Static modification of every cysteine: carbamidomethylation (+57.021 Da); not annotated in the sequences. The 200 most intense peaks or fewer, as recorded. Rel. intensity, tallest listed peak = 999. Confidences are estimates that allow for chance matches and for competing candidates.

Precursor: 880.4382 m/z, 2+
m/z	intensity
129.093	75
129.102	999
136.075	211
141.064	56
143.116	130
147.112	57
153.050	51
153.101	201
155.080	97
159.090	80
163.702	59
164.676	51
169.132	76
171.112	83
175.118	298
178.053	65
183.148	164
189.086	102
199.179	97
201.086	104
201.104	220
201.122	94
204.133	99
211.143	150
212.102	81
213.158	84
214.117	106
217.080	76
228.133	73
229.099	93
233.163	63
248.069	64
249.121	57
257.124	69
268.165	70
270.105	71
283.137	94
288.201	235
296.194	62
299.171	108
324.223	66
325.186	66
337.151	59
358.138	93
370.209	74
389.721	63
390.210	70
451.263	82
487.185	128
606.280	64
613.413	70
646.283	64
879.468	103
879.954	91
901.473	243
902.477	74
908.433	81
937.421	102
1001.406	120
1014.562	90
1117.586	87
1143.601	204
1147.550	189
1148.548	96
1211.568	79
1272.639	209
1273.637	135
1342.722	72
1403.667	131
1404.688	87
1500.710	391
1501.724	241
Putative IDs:
1. MKPMEEISSLYYLR	99%
Molecular formula: C79H126N18O23S2
Matched intensity: 32%
Bonds covered: 9 of 13
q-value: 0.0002
Protein's organism: Nitrospira moscoviensis
Order not fixed by the main ion series: M1-K2, S8-Y11
Peaks accounted for: y1 +R 175.118 | y2 +L 288.201 | y3 +Y 451.263 | y7 901.473 | y8 +I 1014.562 | y9 +E 1143.601 | y10 +E 1272.639 | y11 +M 1403.667 | y12 +P 1500.710 | internal-PME 358.138 | internal-PMEE 487.185 | immonium Y 136.075 | y7 isotope 902.477 | y10 isotope 1273.637 | y12 isotope 1501.724

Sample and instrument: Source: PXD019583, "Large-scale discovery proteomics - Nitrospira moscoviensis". This one is from Nitrospira moscoviensis. Sample conditions: run type: fraction series; strain: M-1; genome: NZ_CP011801.1; material: cells; medium: NOB mineral salts medium with nitrite; setting: membrane bioreactor, steady state; extract: soluble protein fraction, high pH reversed-phase fractionated; fraction: high pH fraction 6. Digest: trypsin. These spectra were measured on Q Exactive.